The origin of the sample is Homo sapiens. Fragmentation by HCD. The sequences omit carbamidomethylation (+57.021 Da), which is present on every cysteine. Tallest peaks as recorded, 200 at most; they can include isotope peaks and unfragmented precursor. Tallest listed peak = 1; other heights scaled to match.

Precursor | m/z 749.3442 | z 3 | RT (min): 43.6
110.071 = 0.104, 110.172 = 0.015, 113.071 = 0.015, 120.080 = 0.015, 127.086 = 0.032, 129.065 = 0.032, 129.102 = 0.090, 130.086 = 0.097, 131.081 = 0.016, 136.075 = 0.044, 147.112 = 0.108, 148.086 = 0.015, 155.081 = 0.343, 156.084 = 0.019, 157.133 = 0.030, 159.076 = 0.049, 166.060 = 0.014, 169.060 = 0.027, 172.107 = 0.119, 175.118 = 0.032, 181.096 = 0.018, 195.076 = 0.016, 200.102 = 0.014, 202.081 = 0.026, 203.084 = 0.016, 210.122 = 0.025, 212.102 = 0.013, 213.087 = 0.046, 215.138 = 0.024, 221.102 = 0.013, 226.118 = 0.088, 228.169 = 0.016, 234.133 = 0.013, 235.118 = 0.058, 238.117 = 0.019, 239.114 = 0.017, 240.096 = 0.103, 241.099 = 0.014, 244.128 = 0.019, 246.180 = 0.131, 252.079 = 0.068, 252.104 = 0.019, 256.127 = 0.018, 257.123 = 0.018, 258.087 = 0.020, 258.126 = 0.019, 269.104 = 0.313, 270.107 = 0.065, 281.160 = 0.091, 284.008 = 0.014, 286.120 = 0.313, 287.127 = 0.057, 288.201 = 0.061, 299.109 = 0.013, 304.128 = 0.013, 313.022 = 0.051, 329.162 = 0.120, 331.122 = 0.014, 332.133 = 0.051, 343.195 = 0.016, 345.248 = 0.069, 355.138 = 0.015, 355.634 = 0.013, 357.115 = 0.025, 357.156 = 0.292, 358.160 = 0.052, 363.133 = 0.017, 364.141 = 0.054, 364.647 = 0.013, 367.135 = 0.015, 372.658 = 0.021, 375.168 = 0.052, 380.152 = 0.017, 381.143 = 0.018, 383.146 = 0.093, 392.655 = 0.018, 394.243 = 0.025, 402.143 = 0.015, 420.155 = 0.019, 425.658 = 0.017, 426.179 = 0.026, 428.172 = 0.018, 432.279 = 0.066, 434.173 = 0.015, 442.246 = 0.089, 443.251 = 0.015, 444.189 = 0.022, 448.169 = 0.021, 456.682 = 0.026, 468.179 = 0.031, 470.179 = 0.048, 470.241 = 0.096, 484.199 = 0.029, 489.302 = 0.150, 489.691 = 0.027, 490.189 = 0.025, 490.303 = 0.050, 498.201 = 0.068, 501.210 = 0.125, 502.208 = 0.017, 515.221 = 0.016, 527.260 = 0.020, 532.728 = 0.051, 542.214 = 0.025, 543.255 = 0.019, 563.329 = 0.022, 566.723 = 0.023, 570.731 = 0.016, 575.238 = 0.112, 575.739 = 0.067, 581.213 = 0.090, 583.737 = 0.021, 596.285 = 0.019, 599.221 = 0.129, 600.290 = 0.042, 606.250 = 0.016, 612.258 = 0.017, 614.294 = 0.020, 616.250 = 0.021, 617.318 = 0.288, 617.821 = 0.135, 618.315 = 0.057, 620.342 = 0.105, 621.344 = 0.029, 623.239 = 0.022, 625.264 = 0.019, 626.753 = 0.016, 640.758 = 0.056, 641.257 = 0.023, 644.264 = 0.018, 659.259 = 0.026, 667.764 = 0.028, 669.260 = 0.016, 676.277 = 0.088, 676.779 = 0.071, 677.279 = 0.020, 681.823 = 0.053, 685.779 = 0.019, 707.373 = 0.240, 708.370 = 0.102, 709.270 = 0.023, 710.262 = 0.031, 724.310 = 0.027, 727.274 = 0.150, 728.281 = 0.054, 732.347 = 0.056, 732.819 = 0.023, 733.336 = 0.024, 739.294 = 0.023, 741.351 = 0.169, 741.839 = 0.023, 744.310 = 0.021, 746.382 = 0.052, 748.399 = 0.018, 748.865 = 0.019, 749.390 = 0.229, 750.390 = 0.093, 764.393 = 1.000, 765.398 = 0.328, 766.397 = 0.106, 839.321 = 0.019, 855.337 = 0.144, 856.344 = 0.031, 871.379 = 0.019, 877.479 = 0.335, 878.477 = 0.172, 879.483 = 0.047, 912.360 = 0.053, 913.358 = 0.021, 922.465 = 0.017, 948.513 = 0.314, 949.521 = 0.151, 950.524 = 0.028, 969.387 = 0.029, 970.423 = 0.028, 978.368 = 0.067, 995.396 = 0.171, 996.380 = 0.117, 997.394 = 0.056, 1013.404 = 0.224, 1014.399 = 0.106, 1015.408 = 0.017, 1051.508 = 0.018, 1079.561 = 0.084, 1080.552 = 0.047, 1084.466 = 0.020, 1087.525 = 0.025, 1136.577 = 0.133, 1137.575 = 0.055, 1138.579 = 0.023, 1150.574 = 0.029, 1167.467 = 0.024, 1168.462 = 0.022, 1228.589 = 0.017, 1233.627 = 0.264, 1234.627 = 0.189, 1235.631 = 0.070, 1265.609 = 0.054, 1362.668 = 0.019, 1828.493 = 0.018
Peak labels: 147.112 y(1), 246.180 y(2), 345.248 y(3), 432.279 y(4), 489.302 y(5), 620.342 y(6), 707.373 y(7), 764.393 y(8), 877.479 y(9), 948.513 y(10), 1079.561 y(11), 1136.577 y(12), 1233.627 y(13), 617.318 y(13)(2+), 727.274 b(6), 855.337 b(7), 912.360 b(8), 1013.404 b(9), 1167.467 b(11), 129.102 y(1)-H2O, 130.086 y(1)-NH3, 228.169 y(2)-H2O, 746.382 y(8)-H2O, 995.396 b(9)-H2O, 996.380 b(9)-NH3, 127.086 PG-CO internal, 131.081 GT-CO internal, 155.081 PG internal, 159.076 GT internal, 203.084 MA internal, 226.118 GSV-H2O internal, 238.117 GTP-H2O internal, 244.128 GSV internal, 256.127 GTP internal, 257.123 QQ internal, 286.120 PGM internal, 343.195 GSVV internal, 357.156 PGMA internal, 363.133 SMGS internal, 375.168 MGSV internal, 470.241 PGMAL internal, 527.260 PGMALG internal, 136.075 Imm-Y, 156.084 PG internal 13C, 287.127 PGM internal 13C, 358.160 PGMA internal 13C, 490.303 y(5) 13C, 617.821 y(13)(2+) 13C, 621.344 y(6) 13C, 708.370 y(7) 13C, 728.281 b(6) 13C, 765.398 y(8) 13C, 766.397 y(8) 13C2, 856.344 b(7) 13C, 878.477 y(9) 13C, 879.483 y(9) 13C2, 913.358 b(8) 13C, 949.521 y(10) 13C, 950.524 y(10) 13C2, 1014.399 b(9) 13C, 1015.408 b(9) 13C2, 1137.575 y(12) 13C, 1138.579 y(12) 13C2, 1168.462 b(11) 13C, 1234.627 y(13) 13C, 1235.631 y(13) 13C2
Match: (carb)-SMSYSQQGTPGMALGSMGSVVK
Match confidence: 0.99
Lower-ranked matches: none in contention
Modifications: carbamylation on the N-terminus; Chemical formula: C92H152N26O33S3; Precursor error: -3.1 ppm; Source protein: Transcription factor SOX-2 (SOX2, P48431); Position in protein: 224-245